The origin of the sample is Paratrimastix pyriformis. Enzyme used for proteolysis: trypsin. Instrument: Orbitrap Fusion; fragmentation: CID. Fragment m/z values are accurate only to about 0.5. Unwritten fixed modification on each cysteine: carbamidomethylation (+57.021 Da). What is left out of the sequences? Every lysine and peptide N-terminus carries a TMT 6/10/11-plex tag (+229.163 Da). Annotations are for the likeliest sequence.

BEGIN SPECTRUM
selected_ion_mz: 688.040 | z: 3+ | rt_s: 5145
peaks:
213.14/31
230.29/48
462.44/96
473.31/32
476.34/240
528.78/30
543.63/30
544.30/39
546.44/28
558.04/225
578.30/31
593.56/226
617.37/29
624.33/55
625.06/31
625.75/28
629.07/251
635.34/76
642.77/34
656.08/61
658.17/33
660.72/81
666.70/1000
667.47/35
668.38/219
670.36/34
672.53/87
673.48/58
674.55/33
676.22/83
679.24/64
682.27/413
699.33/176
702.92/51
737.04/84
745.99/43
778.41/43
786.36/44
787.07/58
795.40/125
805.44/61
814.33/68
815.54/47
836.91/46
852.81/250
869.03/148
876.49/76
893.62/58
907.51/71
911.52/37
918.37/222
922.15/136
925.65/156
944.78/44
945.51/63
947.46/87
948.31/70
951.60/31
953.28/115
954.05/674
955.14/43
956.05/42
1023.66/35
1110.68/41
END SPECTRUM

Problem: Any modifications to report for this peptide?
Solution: Yes, this peptide has oxidation on M11.

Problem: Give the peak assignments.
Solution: {"y2": 213.14, "y4": 473.31, "y7++": 528.78, "y9++": 642.77, "b4": 679.24, "y6": 699.33, "b5": 778.41, "b10++": 795.40, "b11++": 869.03, "b6": 907.51, "b12++": 925.65, "b13++": 954.05}

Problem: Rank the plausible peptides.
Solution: TFNSVEVKPEM(+15.99)IGH [near certain]

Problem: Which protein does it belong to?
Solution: 40S ribosomal protein S15-3 (PAPYR_5395, A0ABQ8UHZ8), residues 119 to 132.

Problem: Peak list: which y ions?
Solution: y2, y4, y6, y7 and y9.